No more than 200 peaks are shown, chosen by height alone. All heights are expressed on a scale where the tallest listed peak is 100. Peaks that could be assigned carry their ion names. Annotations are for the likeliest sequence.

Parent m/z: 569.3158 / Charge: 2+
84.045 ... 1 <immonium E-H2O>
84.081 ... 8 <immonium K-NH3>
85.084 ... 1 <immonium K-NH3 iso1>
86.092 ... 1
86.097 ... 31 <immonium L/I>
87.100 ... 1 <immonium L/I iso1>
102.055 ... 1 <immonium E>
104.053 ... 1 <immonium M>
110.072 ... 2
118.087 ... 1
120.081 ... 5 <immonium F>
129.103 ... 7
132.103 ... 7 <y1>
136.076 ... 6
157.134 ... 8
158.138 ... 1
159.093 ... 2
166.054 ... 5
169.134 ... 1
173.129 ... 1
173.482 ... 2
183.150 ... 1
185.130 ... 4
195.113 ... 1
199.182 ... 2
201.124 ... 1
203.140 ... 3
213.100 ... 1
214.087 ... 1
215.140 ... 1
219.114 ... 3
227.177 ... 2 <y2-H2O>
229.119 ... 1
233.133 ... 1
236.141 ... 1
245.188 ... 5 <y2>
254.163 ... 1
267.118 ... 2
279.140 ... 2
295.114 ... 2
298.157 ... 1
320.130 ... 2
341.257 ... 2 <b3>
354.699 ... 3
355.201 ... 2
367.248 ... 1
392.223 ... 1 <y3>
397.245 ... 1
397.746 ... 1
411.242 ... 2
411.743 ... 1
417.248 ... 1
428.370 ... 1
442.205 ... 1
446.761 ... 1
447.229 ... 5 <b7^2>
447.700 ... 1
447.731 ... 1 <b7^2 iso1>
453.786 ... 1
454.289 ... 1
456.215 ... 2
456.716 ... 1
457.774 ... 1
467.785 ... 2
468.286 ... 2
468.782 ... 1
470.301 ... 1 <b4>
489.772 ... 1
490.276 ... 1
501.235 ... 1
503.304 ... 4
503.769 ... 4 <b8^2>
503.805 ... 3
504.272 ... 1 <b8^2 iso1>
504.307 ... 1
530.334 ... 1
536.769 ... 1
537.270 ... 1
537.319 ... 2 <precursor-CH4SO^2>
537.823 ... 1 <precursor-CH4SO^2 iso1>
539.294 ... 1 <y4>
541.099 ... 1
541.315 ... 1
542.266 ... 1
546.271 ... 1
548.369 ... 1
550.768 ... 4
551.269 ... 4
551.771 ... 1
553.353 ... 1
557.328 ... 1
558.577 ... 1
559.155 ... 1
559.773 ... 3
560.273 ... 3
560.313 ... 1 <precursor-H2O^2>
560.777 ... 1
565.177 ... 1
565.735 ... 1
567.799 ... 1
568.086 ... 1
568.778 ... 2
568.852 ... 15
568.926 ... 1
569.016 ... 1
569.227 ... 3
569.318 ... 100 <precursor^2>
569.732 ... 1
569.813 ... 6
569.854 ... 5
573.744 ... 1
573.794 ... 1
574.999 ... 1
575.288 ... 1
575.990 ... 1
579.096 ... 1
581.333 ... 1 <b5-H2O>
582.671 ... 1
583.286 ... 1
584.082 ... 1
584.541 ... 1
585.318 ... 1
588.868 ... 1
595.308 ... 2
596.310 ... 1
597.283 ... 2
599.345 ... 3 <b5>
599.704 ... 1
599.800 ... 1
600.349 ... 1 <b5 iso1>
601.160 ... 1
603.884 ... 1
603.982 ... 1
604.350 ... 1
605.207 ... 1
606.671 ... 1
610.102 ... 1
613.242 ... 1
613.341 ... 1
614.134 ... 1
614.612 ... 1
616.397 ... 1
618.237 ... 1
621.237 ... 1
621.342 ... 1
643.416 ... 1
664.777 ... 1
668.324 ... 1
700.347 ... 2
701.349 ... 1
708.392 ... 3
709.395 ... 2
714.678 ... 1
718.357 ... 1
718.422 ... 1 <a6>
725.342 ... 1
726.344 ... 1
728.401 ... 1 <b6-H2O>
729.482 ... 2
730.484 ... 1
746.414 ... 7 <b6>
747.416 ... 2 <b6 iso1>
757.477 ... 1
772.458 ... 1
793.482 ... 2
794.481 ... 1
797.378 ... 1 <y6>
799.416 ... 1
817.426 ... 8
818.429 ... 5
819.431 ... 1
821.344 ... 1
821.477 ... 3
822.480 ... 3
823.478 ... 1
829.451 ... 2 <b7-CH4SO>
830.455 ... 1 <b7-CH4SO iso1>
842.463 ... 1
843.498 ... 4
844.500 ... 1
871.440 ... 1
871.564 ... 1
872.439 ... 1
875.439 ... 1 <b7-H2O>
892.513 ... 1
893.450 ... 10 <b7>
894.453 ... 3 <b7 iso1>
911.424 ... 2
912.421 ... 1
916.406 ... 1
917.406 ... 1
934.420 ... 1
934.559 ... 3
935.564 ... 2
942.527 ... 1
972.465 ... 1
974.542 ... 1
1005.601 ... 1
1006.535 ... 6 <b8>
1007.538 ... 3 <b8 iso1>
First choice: KLVEEFM[Oxidation]LL (99%)
Modifications: oxidation on M7 | Formula: C53H88N10O15S | Calculated monoisotopic mass: 1136.6151 Da | Error: +1.7 ppm | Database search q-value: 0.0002 | Protein: DIS3-like exonuclease 2 (DIS3L2, Q8IYB7) | Position in protein: 580-588 | Protein's organism: Homo sapiens | Measured neutral mass: 1136.617 Da

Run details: Material from Homo sapiens was analysed. Sample conditions: run type: fraction series; strain: SK-N-MC expressing HLA-A*02:01; material: cells; health: Ewing sarcoma; treatment: interferon gamma; dose: 100 IU/mL; time: 24 h; extract: HLA class I peptides (bb7.2 immunoprecipitation); fraction: 1. Proteolytic digestion was not part of the sample preparation. The mass spectrometer used was Orbitrap Fusion, with HCD as the fragmentation method.